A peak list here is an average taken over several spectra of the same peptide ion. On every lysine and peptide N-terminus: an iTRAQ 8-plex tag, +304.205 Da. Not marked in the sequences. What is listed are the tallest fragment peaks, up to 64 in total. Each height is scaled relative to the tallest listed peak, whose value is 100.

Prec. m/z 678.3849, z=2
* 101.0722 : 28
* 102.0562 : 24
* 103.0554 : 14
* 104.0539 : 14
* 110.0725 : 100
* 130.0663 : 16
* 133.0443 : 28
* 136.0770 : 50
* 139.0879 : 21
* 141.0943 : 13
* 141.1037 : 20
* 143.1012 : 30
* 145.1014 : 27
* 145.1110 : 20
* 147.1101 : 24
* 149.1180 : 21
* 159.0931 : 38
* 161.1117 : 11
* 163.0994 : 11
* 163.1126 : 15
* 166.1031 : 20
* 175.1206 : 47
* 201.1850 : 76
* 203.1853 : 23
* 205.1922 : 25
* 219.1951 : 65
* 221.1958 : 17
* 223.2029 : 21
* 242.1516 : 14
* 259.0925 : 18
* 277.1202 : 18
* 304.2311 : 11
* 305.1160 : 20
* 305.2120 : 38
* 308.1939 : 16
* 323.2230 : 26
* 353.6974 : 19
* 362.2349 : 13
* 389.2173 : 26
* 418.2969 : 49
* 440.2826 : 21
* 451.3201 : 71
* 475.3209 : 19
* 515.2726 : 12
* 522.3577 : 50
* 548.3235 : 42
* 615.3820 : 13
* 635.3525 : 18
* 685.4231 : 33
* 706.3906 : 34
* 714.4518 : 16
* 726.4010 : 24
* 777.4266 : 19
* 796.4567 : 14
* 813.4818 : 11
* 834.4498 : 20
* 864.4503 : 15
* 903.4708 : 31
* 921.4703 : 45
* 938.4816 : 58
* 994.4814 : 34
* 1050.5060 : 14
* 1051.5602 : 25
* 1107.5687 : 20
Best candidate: LPDYFAIGR (confidence 90%)
Monoisotopic mass: 1354.7552 Da
Explained intensity: 18%
Bond coverage: 3 of 8
Source protein: Uroporphyrinogen-III synthase (hemD, P09126)
Location: 81-89
Species: Escherichia coli
Order not fixed by the main ion series: P2-D3, Y4-G8
Fragment matches:
mz,ion
938.4816,y8
136.0770,imm Y
418.2969,b1
175.1206,y1
921.4703,y8-NH3
305.2120,whole tag
726.4010,y6

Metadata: The analysed material came from Escherichia coli. The method of fragmentation was HCD.